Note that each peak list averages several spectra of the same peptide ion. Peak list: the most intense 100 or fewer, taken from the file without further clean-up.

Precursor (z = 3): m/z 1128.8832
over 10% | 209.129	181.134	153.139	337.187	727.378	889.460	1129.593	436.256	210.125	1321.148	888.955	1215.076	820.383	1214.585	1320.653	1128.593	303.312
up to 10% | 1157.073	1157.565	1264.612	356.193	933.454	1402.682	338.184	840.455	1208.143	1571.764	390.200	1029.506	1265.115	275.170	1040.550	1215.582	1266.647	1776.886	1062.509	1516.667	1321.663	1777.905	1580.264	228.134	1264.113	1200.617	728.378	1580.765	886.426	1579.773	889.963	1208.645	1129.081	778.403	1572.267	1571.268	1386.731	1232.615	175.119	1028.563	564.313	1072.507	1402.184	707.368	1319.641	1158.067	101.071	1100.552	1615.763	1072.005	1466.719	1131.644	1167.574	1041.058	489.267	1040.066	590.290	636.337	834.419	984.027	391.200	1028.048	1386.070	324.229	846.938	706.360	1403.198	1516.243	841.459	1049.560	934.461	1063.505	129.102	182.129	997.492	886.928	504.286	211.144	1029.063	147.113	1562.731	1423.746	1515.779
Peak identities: {"101.07": "imm. Q", "129.10": "y1-H2O", "147.11": "y1", "275.17": "y3", "390.20": "y4", "391.20": "int. VQY", "489.27": "y5", "504.29": "int. VQYL", "636.34": "y6", "707.37": "y7", "778.40": "y8", "886.43": "y18++", "886.93": "y18++ isotope", "1029.51": "y11", "1072.01": "y21++", "1072.51": "y21++ isotope", "1100.55": "y12", "1157.07": "y23++", "1157.57": "y23++ isotope", "1158.07": "y23++ 2nd isotope", "1214.59": "y24++", "1215.08": "y24++ isotope", "1215.58": "y24++ 2nd isotope", "1264.11": "y25++", "1264.61": "y25++ isotope", "1265.12": "y25++ 2nd isotope", "1320.65": "y26++", "1321.15": "y26++ isotope", "1321.66": "y26++ 2nd isotope", "1402.18": "y27++", "1402.68": "y27++ isotope", "1403.20": "y27++ 2nd isotope", "1515.78": "y29++", "1516.67": "y15", "1615.76": "y16"}
Suggested sequence: [Biotin]-QVQYLVDGLEEIGVVC[Carbamidomethyl]QQAGGHAAFVDAGK
Reliability: 99%
Also possible: none found
PTMs: biotinylation on the N-terminus and carbamidomethylation on C16
Calculated monoisotopic mass: 3383.6278 Da
Share of listed intensity explained: 27%
Backbone bonds with an ion: 19 of 29
Residues the ladder does not order: V2-Q3, G8-L9, E10-I12, G13-V14, C16-Q18, G20-H22, A28-G29

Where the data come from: Sample origin: Escherichia coli. Which fragmentation method? HCD.